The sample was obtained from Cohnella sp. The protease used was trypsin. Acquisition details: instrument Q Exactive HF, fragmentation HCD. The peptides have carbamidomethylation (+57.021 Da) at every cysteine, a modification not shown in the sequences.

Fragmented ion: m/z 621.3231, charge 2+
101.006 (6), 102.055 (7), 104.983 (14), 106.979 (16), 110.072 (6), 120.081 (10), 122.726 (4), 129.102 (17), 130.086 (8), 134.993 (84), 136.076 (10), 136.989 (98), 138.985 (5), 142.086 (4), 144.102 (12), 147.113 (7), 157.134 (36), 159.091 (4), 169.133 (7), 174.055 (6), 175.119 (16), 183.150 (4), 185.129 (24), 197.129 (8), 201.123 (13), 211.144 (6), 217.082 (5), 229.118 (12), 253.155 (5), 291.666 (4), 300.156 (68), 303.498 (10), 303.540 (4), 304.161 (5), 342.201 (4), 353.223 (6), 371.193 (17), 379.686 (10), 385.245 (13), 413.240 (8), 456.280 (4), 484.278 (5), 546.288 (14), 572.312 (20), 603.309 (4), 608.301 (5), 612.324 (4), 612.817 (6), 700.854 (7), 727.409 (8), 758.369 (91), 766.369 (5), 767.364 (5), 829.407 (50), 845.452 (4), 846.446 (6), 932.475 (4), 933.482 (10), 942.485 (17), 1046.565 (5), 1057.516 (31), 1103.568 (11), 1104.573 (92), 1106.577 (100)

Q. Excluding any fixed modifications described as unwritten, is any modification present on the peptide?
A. No modification to report.

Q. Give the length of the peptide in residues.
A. Length: 11 residues.

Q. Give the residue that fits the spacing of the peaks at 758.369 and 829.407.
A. Difference 71.038, in line with alanine (A) (residue mass 71.037).

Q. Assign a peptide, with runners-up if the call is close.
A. ALDIAPDIEER
Estimated probability: 99%
Alternative assignments: none found

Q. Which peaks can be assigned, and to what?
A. 102.055 [E immonium] | 157.134 [a2] | 175.119 [y1] | 185.129 [b2] | 300.156 [b3] | 304.161 [y2] | 342.201 [int. LDI] | 379.686 [y6++] | 385.245 [a4] | 413.240 [b4] | 456.280 [a5] | 484.278 [b5] | 546.288 [y4] | 758.369 [y6] | 829.407 [y7] | 942.485 [y8] | 1057.516 [y9]

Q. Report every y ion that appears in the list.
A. y1, y2, y4, y6, y7, y8 and y9.